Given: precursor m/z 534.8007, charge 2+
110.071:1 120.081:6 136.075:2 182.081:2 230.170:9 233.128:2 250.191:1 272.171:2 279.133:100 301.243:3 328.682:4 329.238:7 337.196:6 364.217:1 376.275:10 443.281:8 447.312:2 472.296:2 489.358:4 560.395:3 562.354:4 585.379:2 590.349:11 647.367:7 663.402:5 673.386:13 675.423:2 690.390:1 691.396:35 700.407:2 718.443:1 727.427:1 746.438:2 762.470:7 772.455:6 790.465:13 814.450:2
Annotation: y1 +Y at 182.081; y2 +P at 279.133; b1 +(+229.16)-V at 329.238; b2 +N at 443.281; b3 +F at 590.349; b4 +T at 691.396; b5 +V at 790.465; b4-H2O at 673.386; b5-H2O at 772.455; a1 at 301.243; a3 at 562.354; a4 at 663.402; a5 at 762.470; immonium F at 120.081; immonium Y at 136.075; intact tag at 230.170
Call: (+229.16)-VNFTVPY - 0.99
Modified residues: a TMT 6/10/11-plex tag on the N-terminus; Chemical formula: C49[13C]4H78N9[15N]O13; Calculated mass: 1067.5854 Da; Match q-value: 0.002; Protein: Amino acid ABC transporter substrate-binding protein (DQK91_17565, A0A6P1ZCS0); Protein positions: 122-128; Organism: Oceanidesulfovibrio marinus; Termini: one end was not made by the enzyme; Stretches of unproven order: none

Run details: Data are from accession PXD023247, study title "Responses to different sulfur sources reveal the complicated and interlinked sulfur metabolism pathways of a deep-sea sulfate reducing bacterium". The biological source of the sample is Oceanidesulfovibrio marinus. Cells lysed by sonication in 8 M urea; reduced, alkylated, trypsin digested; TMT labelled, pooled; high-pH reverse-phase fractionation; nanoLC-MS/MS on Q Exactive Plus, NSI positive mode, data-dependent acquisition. Conditions of this sample: run type: fraction series; strain: CS1; material: cells. Cleavage enzyme: trypsin. Fragmentation by HCD; spectra measured on Q Exactive Plus.